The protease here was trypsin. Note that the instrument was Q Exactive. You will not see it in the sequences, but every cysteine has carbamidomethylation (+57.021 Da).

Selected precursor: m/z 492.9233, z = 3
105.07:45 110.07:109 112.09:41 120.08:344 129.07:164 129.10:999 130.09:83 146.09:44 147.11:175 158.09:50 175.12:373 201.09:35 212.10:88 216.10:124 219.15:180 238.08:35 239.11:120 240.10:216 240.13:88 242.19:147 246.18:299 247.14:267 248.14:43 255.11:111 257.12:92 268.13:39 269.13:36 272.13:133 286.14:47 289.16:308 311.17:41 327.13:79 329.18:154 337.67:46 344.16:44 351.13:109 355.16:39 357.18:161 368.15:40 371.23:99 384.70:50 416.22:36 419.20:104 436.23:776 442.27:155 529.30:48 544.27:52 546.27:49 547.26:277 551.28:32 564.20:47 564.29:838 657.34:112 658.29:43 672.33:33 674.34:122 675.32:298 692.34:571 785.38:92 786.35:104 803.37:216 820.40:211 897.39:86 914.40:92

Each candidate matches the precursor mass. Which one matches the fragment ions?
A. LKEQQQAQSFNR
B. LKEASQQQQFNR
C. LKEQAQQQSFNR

The answer is B. The b and y ion matches total 5 for A, 11 for B and 5 for C.

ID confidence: secure
Fragment ions:
- y(1), 175.12
- y(2), 289.16
- y(3), 436.23
- y(4), 564.29
- y(5), 692.34
- y(6), 820.40
- b(2), 242.19
- b(3), 371.23
- b(4), 442.27
- b(5), 529.30
- b(6)(2+), 329.18
- y(1)-NH3, 158.09
- y(2)-NH3, 272.13
- y(3)-NH3, 419.20
- y(4)-NH3, 547.26
- y(5)-NH3, 675.32
- y(6)-NH3, 803.37
- b(7)-NH3(2+), 384.70
- int. EA, 201.09
- int. SQ, 216.10
- int. QQ, 257.12
- int. SQQ, 344.16
- int. KEAS, 416.22
- R-NH3 immonium, 112.09
- F immonium, 120.08